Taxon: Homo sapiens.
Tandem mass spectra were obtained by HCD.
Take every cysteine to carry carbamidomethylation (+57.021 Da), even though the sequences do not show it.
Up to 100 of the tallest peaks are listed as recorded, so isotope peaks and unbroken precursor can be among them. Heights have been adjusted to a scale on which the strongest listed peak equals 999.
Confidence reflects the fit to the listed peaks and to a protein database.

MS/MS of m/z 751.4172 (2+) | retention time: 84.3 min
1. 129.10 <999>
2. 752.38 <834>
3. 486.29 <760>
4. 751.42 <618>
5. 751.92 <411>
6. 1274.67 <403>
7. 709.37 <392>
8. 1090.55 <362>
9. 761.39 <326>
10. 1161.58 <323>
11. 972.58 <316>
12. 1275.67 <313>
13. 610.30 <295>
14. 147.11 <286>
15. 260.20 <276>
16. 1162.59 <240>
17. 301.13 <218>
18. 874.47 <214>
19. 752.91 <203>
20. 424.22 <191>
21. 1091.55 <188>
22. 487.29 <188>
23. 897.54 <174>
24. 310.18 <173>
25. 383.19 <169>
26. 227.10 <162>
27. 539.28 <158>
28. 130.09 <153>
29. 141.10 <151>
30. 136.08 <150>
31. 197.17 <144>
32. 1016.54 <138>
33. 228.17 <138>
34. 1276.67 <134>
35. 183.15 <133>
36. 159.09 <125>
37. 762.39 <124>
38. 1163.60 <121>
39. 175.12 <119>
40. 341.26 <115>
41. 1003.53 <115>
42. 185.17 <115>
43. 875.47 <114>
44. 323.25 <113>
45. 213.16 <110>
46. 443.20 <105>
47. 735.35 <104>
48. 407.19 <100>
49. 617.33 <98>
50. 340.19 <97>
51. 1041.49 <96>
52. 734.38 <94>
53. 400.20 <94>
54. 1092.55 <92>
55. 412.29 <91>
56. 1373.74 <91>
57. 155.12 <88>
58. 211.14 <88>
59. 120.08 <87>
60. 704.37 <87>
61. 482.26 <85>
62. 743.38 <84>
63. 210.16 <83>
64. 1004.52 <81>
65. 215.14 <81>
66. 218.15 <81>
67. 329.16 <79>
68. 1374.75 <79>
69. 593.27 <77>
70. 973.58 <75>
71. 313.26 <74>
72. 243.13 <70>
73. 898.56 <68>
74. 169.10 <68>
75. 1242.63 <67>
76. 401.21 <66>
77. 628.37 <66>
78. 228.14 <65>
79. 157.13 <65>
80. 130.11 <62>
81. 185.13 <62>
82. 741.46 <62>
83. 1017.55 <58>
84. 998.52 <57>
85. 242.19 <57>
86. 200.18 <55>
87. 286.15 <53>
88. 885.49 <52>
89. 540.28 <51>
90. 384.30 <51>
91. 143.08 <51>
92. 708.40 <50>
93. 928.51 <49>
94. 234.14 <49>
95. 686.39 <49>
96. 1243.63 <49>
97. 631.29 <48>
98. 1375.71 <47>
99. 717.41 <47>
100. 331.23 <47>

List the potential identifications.
KVIASELGSMPELK
Confidence: confident

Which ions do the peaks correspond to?
147.11 y1 +K | 260.20 y2 +L | 486.29 y4 +PE | 617.33 y5 +M | 704.37 y6 +S | 761.39 y7 +G | 874.47 y8 +L | 1090.55 y10 +SE | 1161.58 y11 +A | 1274.67 y12 +I | 1373.74 y13 +V | 228.17 b2 +KV | 341.26 b3 +I | 412.29 b4 +A | 628.37 b6 +SE | 1016.54 b10 | 1242.63 b12 +PE | 129.10 y1-18 | 130.09 y1-17 | 242.19 y2-18 | 743.38 y7-18 | 210.16 b2-18 | 211.14 b2-17 | 323.25 b3-18 | 200.18 a2 | 313.26 a3 | 384.30 a4 | 751.42 parent^2+ | 340.19 int(PEL) | 401.21 int(IASE) | 130.11 y1-18 iso1 | 487.29 y4 iso1 | 751.92 parent^2+ iso1 | 762.39 y7 iso1 | 875.47 y8 iso1 | 1017.55 b10 iso1 | 1091.55 y10 iso1 | 1092.55 y10 iso2 | 1162.59 y11 iso1 | 1163.60 y11 iso2 | 1243.63 b12 iso1 | 1275.67 y12 iso1 | 1276.67 y12 iso2 | 1374.75 y13 iso1

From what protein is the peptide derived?
Leucine--tRNA ligase, cytoplasmic (LARS1, Q9P2J5), residues 970 to 983.

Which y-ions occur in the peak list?
y1, y2, y4, y5, y6, y7, y8, y10, y11, y12 and y13.

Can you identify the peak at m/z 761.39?
At m/z 761.39 the ion is y7, which denotes the last 7 residues (GSMPELK), charge 1+.